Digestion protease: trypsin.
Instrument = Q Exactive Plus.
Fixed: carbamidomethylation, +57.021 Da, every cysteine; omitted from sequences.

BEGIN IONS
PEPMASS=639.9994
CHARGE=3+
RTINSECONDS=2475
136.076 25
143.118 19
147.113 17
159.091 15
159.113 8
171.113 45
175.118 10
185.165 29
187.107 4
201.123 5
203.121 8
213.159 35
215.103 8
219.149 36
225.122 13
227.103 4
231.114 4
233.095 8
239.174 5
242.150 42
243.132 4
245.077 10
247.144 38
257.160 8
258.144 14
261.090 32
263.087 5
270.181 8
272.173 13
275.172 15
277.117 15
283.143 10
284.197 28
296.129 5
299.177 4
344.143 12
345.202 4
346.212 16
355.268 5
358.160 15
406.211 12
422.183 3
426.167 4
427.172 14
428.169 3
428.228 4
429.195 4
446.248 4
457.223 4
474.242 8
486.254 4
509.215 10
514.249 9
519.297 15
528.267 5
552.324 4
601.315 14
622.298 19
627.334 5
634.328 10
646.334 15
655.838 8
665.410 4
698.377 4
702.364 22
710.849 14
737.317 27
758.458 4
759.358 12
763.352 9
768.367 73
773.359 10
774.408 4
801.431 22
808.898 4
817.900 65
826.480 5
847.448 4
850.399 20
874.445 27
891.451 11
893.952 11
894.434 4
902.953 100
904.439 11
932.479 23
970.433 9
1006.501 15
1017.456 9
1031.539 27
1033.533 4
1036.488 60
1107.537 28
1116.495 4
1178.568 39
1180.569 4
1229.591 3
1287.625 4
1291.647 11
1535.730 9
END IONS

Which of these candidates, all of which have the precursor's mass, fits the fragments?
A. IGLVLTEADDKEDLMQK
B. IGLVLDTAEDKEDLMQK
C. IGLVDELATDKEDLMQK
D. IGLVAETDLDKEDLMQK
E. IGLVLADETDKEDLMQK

C
b and y ions matched to peaks: 15 for A, 15 for B, 20 for C, 15 for D and 16 for E.

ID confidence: secure, 99%
Labelled peaks:
147.113: y1
275.172: y2
406.211: y3
519.297: y4
634.328: y5
891.451: y7
1006.501: y8
1107.537: y9
1178.568: y10
1291.647: y11
646.334: y11 2+
710.849: y12 2+
1535.730: y13
768.367: y13 2+
817.900: y14 2+
874.445: y15 2+
902.953: y16 2+
171.113: b2
284.197: b3
627.334: b6
257.160: y2-H2O
258.144: y2-NH3
759.358: y13-H2O 2+
808.898: y14-H2O 2+
893.952: y16-H2O 2+
894.434: y16-NH3 2+
143.118: a2
185.165: LV-CO internal
187.107: VD-CO internal
213.159: LV internal
215.103: VD internal
225.122: EL-H2O internal
243.132: EL internal
245.077: DE internal
270.181: GLV internal
344.143: VDE internal
358.160: DEL internal
429.195: DELA internal
486.254: KEDL internal